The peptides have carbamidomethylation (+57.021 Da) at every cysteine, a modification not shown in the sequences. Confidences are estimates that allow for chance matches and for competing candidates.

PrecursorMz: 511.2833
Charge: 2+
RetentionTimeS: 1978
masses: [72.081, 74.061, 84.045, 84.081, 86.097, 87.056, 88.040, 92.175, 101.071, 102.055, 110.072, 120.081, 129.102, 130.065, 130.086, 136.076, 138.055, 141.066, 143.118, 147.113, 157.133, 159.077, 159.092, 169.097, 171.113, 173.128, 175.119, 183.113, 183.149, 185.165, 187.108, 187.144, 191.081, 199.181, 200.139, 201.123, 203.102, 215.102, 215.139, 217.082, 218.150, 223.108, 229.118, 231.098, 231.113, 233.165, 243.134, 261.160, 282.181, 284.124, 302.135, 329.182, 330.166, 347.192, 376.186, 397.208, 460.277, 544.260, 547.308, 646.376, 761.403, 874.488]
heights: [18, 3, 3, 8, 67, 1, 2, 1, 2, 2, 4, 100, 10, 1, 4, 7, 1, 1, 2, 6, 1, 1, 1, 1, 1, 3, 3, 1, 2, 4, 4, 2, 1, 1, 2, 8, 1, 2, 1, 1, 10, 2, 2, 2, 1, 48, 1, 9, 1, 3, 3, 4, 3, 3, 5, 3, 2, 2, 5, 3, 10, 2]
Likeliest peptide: FLDVSLEAK
ID confidence: confident, 99%
PTMs: none; Mass error: +2.8 ppm; Share of listed intensity explained: 85%; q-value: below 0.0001; Residues whose order the peaks leave open: none
Peak annotations: 72.081: imm. V, 84.045: imm. E-H2O, 84.081: imm. K-NH3, 86.097: imm. L/I, 88.040: imm. D, 102.055: imm. E, 120.081: imm. F, 129.102: y1-H2O, 130.086: y1-NH3, 147.113: y1, 169.097: internal-VS-H2O, 187.108: internal-VS, 200.139: y2-H2O, 201.123: y2-NH3, 215.102: internal-DV, 215.139: internal-LE-CO, 218.150: y2, 229.118: internal-LD, 233.165: a2, 243.134: internal-LE, 261.160: b2, 284.124: internal-DVS-H2O, 302.135: internal-DVS, 329.182: y3-H2O, 330.166: y3-NH3, 347.192: y3, 376.186: b3, 460.277: y4, 547.308: y5, 646.376: y6, 761.403: y7, 874.488: y8

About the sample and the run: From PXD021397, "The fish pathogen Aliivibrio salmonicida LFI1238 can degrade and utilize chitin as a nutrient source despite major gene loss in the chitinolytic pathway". Sample source (organism): Aliivibrio salmonicida LFI1238. Sample details: strain: LFI1238; medium: minimal medium with 1% beta-chitin as sole carbon source; time: mid-exponential phase. Proteolytic enzyme: trypsin. Precursors were fragmented using HCD; instrument: Q Exactive.